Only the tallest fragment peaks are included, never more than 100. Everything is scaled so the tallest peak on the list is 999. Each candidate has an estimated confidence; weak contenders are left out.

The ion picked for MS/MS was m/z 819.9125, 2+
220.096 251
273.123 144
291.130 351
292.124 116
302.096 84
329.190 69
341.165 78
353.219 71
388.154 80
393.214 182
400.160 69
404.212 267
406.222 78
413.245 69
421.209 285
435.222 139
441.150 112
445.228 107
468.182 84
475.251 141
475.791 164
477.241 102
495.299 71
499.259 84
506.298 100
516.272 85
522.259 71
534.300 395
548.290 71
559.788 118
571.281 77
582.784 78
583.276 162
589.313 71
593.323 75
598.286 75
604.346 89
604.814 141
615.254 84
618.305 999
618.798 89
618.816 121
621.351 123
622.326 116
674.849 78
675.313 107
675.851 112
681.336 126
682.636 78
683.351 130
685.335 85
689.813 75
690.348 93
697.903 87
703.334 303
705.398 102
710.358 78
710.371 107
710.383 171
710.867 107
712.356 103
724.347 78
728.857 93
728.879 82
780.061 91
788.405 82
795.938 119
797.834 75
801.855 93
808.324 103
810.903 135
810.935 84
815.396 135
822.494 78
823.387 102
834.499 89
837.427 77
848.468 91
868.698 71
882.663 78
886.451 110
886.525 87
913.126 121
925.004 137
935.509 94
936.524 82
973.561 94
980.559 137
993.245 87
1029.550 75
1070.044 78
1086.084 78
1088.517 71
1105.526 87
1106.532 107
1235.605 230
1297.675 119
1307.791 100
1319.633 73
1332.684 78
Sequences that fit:
1) VSAYISW(ox)INNAIASN (prob. 0.70)
Observed mass: 1637.810 Da
Peak labels:
b(5): 534.300
y(3): 291.130
y(7): 703.334
b(4): 421.209
y(4): 404.212
y(2): 220.096
b(11): 1235.605
a(4): 393.214
y(3)-H2O: 273.123
y(5): 475.251
int SAYI: 435.222
prec-H2O^2: 810.903
y(10)+i: 1106.532
b(7): 823.387
a(5): 506.298
y(10): 1105.526
b(5)-H2O: 516.272
y(7)-H2O: 685.335
y(6)-H2O: 571.281
y(10)-NH3: 1088.517

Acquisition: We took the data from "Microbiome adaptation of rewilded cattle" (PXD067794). Organism of origin: Bos taurus. Sample conditions: material: feces; setting: rewilded free-ranging herd, forest and coastal foraging; extract: microbial cell protein, in-gel tryptic digest. The digest was prepared with trypsin. Which instrument? timsTOF Pro.